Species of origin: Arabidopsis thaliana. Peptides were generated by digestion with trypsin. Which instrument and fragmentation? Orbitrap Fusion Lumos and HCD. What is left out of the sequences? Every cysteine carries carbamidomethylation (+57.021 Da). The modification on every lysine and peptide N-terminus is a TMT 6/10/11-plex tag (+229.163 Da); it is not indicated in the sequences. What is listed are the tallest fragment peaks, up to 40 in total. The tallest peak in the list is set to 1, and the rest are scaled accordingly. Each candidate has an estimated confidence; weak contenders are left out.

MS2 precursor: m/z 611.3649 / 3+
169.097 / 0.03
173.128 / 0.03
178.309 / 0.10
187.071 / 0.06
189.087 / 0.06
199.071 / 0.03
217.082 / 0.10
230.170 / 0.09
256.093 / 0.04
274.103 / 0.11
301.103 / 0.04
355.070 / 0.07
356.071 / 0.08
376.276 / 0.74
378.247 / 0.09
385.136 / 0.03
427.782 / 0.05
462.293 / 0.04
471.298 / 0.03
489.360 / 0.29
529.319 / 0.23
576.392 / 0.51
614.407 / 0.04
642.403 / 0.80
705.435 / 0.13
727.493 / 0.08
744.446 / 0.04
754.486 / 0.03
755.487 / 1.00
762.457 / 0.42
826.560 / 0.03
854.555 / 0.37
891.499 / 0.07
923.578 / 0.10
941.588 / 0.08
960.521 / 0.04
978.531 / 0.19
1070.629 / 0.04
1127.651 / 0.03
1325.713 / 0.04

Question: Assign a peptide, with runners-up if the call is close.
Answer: GLELLVSEGESIK
Chance of being right: 99%
Runners-up: n/a

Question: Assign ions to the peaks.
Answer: internal EG 187.071; internal SE-CO 189.087; internal SE-H2O 199.071; internal SE 217.082; tag ion 230.170; internal SEG-H2O 256.093; internal SEG 274.103; y1 376.276; y2 489.360; b3 529.319; y3 576.392; a4 614.407; b4 642.403; y4 705.435; a5 727.493; y5-H2O 744.446; b5 755.487; y5 762.457; a6 826.560; b6 854.555; y6 891.499; b7-H2O 923.578; b7 941.588; y7-H2O 960.521; y7 978.531; b8 1070.629; b9 1127.651; b11-H2O 1325.713